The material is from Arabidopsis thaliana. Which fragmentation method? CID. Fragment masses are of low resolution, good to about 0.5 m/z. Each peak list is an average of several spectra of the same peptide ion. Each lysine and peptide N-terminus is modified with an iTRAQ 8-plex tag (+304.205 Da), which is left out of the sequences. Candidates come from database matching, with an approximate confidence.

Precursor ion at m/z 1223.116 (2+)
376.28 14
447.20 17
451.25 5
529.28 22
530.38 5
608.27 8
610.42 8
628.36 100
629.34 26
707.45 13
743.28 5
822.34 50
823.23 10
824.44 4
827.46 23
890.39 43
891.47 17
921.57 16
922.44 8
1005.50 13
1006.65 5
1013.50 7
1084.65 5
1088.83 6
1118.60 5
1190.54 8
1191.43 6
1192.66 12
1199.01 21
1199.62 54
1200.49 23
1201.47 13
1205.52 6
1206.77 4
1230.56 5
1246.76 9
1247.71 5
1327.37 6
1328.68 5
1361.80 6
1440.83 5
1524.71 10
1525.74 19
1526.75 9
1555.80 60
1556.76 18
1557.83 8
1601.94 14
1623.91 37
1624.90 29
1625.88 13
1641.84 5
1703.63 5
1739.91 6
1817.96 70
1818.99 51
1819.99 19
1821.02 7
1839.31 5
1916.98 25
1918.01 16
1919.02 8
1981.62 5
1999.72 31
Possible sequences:
  AAPYDVYDQLDFDVPVGTR (99%)
Modifications: only the fixed ones; Theoretical neutral mass: 2444.2167 Da; Bonds covered: 13 of 18; Protein: NADH dehydrogenase [ubiquinone] iron-sulfur protein 2 (NAD7, P93306); Species: Arabidopsis thaliana; Order taken from the database: P3-Y4, P15-R19
Peak labels: {"376.28": "b1", "447.20": "b2", "529.28": "y5", "530.38": "y5 iso1", "610.42": "y6-H2O", "628.36": "y6", "629.34": "y6 iso1", "707.45": "b4", "743.28": "y7", "822.34": "b5", "823.23": "b5 iso1", "890.39": "y8", "891.47": "y8 iso1", "921.57": "b6", "922.44": "b6 iso1", "1005.50": "y9", "1006.65": "y9 iso1", "1084.65": "b7", "1118.60": "y10", "1199.62": "b8", "1200.49": "b8 iso1", "1246.76": "y11", "1247.71": "y11 iso1", "1361.80": "y12", "1440.83": "b10", "1524.71": "y13", "1555.80": "b11", "1556.76": "b11 iso1", "1623.91": "y14", "1624.90": "y14 iso1", "1817.96": "b13", "1818.99": "b13 iso1", "1916.98": "b14", "1918.01": "b14 iso1"}